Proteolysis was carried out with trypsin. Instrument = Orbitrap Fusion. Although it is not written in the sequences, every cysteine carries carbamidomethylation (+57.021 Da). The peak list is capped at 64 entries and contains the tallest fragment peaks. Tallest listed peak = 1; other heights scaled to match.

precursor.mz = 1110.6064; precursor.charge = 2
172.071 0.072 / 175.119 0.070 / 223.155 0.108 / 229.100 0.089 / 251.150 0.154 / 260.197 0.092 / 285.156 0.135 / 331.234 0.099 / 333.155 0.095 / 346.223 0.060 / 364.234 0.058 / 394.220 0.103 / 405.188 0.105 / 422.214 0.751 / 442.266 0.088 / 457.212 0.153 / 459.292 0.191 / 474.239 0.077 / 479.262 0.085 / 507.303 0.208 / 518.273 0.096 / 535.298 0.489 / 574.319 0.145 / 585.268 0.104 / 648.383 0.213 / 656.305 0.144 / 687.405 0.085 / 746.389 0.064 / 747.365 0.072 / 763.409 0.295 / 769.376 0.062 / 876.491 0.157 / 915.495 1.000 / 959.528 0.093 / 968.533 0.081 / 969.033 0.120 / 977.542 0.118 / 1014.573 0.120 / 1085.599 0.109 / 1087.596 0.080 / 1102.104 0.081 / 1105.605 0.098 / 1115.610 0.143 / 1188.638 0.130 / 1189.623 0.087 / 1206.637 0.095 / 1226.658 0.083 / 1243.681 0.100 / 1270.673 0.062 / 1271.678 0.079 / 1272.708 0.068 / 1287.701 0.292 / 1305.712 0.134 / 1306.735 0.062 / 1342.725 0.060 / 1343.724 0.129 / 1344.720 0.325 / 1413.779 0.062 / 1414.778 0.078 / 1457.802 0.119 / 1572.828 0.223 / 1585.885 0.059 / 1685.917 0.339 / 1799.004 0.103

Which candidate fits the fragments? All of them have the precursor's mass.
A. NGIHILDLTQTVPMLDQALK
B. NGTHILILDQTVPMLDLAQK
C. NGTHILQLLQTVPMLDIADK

A

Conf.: 0.99
Labelled peaks: 260.197 y2; 331.234 y3; 459.292 y4; 574.319 y5; 687.405 y6; 915.495 y8; 1014.573 y9; 1115.610 y10; 1243.681 y11; 1344.720 y12; 1457.802 y13; 1572.828 y14; 1685.917 y15; 1799.004 y16; 968.533 y17(2+); 172.071 b2; 285.156 b3; 422.214 b4; 535.298 b5; 648.383 b6; 763.409 b7; 876.491 b8; 977.542 b9; 1105.605 b10; 1206.637 b11; 1305.712 b12; 442.266 y4-NH3; 405.188 b4-NH3; 518.273 b5-NH3; 746.389 b7-NH3; 959.528 b9-H2O; 1087.596 b10-H2O; 1188.638 b11-H2O; 1189.623 b11-NH3; 1287.701 b12-H2O; 394.220 a4; 507.303 a5; 223.155 IH-CO internal; 229.100 PM internal; 251.150 IH internal; 364.234 IHI internal; 457.212 PMLD internal; 479.262 HILD internal; 585.268 PMLDQ internal; 656.305 PMLDQA internal; 969.033 y17(2+) 13C